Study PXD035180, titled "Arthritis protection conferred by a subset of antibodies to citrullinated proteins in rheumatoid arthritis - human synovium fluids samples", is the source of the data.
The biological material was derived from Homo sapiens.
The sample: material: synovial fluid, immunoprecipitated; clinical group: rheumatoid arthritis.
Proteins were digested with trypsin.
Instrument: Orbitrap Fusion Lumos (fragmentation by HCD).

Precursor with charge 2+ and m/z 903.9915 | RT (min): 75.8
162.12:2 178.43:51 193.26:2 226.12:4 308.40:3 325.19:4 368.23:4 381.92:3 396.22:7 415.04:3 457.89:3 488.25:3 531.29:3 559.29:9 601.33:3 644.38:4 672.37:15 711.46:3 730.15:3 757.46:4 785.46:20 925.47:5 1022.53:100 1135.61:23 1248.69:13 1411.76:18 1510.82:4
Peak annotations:
531.29	y4
925.47	y8
1022.53	y9 +P
1135.61	y10 +L
1248.69	y11 +I
1411.76	y12 +Y
1510.82	y13 +V
396.22	b4
559.29	b5 +Y
672.37	b6 +I
785.46	b7 +L
368.23	a4
644.38	a6
757.46	a7
226.12	internal-PQ
325.19	internal-PQV
488.25	internal-PQVY
601.33	internal-PQVYI
Rank 1: APQVYILPPPAEQLS(fo)R
Confidence: 0.35
Next best: n/a
Precursor neutral mass: 1805.968 Da